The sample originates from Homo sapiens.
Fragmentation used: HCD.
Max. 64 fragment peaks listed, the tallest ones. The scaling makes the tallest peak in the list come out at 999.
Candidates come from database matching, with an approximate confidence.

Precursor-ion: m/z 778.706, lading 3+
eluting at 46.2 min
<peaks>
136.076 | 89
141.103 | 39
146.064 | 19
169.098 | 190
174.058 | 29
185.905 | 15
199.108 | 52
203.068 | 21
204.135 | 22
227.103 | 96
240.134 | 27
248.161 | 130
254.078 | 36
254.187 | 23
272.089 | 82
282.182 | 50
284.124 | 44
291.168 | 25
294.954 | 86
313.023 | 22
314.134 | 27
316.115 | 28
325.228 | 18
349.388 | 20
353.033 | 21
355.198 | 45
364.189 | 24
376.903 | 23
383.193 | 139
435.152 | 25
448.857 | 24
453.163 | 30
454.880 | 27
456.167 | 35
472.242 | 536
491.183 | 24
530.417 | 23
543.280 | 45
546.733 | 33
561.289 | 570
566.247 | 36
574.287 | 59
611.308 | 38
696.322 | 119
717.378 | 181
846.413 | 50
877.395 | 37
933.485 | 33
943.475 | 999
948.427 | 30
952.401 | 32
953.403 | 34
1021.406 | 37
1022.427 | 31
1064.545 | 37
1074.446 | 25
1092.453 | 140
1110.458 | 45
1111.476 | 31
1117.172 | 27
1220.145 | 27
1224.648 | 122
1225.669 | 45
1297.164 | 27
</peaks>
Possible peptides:
1. DSSYLDEAASAPAIPEGVPTDTK	fairly high, 90%
Mods: none
Formula: C100H156N24O40
Explained intensity: 76%
Bond coverage: 8 of 22
Protein's organism: Homo sapiens
Measured neutral mass: 2333.096 Da
Annotation: 943.475 = y9, 561.289 = y5, 472.242 = y9++, 169.098 = AP internal, 717.378 = y7, 1092.453 = b11-H2O, 383.193 = PEGV internal, 248.161 = y2, 1224.648 = y12, 227.103 = PE internal, 136.076 = imm Y, 272.089 = b3-H2O, 199.108 = PT internal, 282.182 = PAI internal, 355.198 = GVPT internal, 543.280 = y5-H2O, 1110.458 = b11, 284.124 = PEG internal, 141.103 = AP-CO internal, 1021.406 = b10-H2O, 566.247 = b5, 453.163 = b4, 316.115 = DEA internal, 240.134 = APA internal, 314.134 = PTD internal, 435.152 = b4-H2O, 364.189 = SYL internal, 203.068 = b2